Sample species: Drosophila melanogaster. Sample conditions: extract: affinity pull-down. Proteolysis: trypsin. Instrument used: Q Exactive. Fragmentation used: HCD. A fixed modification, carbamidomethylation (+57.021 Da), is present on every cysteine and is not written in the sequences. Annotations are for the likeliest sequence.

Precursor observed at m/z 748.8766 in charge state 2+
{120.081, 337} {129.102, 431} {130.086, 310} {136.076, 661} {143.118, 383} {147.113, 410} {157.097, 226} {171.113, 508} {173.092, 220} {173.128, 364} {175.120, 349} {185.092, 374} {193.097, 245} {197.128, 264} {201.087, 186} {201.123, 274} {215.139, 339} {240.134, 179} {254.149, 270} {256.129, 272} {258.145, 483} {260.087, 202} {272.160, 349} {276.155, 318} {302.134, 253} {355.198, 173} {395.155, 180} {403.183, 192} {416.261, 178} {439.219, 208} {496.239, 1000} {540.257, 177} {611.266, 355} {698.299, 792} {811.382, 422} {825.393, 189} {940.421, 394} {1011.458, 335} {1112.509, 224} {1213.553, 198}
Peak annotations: 147.113 y1 +K | 276.155 y2 +E | 439.219 y3 +Y | 496.239 y4 +G | 611.266 y5 +D | 698.299 y6 +S | 811.382 y7 +I | 940.421 y8 +E | 1011.458 y9 +A | 1112.509 y10 +T | 1213.553 y11 +T | 171.113 b2 +LG | 129.102 y1-H2O | 130.086 y1-NH3 | 258.145 y2-H2O | 143.118 a2 | 173.092 internal TA | 173.128 internal IS-CO | 197.128 internal IT-H2O | 201.087 internal AE | 201.123 internal IS | 215.139 internal IT | 254.149 internal GIT-H2O | 260.087 internal SDG | 272.160 internal GIT | 302.134 internal TAE | 403.183 internal TTAE | 136.076 Imm-Y
Candidate: LGITTAEISDGYEK
Certainty: near certain, 99%
Modified residues: none | Formula: C65H105N15O25 | Monoisotopic mass: 1495.7406 Da | Share of listed intensity explained: 78% | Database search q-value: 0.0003 | Protein match: T-complex protein 1 subunit theta (CCT8, Q7K3J0) | Species: Drosophila melanogaster